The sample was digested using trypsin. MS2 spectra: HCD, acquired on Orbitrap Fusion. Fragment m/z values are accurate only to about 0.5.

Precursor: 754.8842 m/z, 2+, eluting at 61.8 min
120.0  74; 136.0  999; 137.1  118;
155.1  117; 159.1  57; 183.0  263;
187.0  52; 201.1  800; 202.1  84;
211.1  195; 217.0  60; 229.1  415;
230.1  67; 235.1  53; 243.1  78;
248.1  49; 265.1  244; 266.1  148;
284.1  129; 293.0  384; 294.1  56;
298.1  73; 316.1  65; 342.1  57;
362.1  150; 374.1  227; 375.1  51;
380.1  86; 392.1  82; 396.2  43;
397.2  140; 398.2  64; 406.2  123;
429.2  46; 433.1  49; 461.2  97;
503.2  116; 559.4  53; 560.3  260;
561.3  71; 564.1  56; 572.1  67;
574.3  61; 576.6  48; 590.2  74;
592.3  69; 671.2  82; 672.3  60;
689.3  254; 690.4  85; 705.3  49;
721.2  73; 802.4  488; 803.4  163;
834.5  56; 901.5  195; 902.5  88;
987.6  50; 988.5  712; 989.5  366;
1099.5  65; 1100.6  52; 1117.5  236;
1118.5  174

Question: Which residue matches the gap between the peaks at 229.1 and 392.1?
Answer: The residue matching the gap of 163.0 is tyrosine (Y), residue mass 163.1.

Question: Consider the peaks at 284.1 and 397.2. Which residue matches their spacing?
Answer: Measured gap 113.1 versus residue mass 113.1: a match to leucine or isoleucine (L/I).

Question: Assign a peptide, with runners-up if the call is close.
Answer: EVYESVIEYIEK[+8.0142]
Estimated probability: 99%

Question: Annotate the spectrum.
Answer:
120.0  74 [unknown]; 136.0  999 [imm. Y]; 137.1  118 [unknown];
155.1  117 [y1]; 159.1  57 [unknown]; 183.0  263 [unknown];
187.0  52 [unknown]; 201.1  800 [a2]; 202.1  84 [unknown];
211.1  195 [b2-H2O]; 217.0  60 [unknown]; 229.1  415 [b2];
230.1  67 [unknown]; 235.1  53 [unknown]; 243.1  78 [unknown];
248.1  49 [unknown]; 265.1  244 [unknown]; 266.1  148 [unknown];
284.1  129 [y2]; 293.0  384 [unknown]; 294.1  56 [unknown];
298.1  73 [unknown]; 316.1  65 [unknown]; 342.1  57 [unknown];
362.1  150 [unknown]; 374.1  227 [b3-H2O]; 375.1  51 [unknown];
380.1  86 [y3-NH3]; 392.1  82 [b3]; 396.2  43 [unknown];
397.2  140 [y3]; 398.2  64 [unknown]; 406.2  123 [unknown];
429.2  46 [unknown]; 433.1  49 [unknown]; 461.2  97 [unknown];
503.2  116 [b4-H2O]; 559.4  53 [y9++]; 560.3  260 [y4];
561.3  71 [y4 13C]; 564.1  56 [unknown]; 572.1  67 [unknown];
574.3  61 [unknown]; 576.6  48 [unknown]; 590.2  74 [b5-H2O];
592.3  69 [unknown]; 671.2  82 [y5-H2O]; 672.3  60 [unknown];
689.3  254 [y5]; 690.4  85 [unknown]; 705.3  49 [unknown];
721.2  73 [unknown]; 802.4  488 [y6]; 803.4  163 [y6 13C];
834.5  56 [unknown]; 901.5  195 [y7]; 902.5  88 [y7 13C];
987.6  50 [unknown]; 988.5  712 [y8]; 989.5  366 [y8 13C];
1099.5  65 [y9-H2O]; 1100.6  52 [unknown]; 1117.5  236 [y9];
1118.5  174 [y9 13C]

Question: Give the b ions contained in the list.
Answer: b2 and b3.

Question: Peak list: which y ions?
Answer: y1, y2, y3, y4, y5, y6, y7, y8 and y9.